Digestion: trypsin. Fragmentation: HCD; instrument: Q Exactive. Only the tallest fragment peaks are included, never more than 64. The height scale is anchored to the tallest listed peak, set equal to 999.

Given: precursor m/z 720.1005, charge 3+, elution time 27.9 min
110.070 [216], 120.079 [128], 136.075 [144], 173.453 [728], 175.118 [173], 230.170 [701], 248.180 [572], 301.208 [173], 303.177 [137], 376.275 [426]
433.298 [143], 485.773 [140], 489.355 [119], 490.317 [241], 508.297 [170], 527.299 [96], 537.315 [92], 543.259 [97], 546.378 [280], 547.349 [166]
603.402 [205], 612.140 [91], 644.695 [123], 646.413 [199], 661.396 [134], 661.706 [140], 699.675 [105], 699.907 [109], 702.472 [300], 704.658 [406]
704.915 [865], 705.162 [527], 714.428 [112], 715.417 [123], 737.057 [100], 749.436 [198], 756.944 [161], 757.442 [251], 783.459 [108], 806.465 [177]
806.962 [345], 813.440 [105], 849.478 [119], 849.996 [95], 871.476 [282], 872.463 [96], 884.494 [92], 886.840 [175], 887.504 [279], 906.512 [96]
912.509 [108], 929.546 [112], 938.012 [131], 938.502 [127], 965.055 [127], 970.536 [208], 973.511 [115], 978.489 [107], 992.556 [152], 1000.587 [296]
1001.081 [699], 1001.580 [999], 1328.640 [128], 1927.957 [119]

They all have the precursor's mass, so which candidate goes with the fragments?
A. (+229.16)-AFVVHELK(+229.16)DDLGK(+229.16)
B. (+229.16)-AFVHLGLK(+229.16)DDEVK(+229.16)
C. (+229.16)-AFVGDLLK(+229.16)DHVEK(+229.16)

Best fit: A
Matching b and y ions: 14 for A, 5 for B and 5 for C.

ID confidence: 99%
Fragment annotation: 110.070 immonium H, 120.079 immonium F, 230.170 intact tag, 301.208 b_1, 376.275 y_1, 433.298 y_2, 546.378 y_3, 547.349 b_3, 646.413 b_4, 661.396 y_4, 714.428 precursor-17^3+, 715.417 internal ELK(+229.16)D, 749.436 b_9^2+, 756.944 y_9^2+, 757.442 y_9^2+ 13C, 783.459 b_5, 806.465 y_10^2+, 806.962 b_10^2+, 912.509 b_6, 929.546 y_12^2+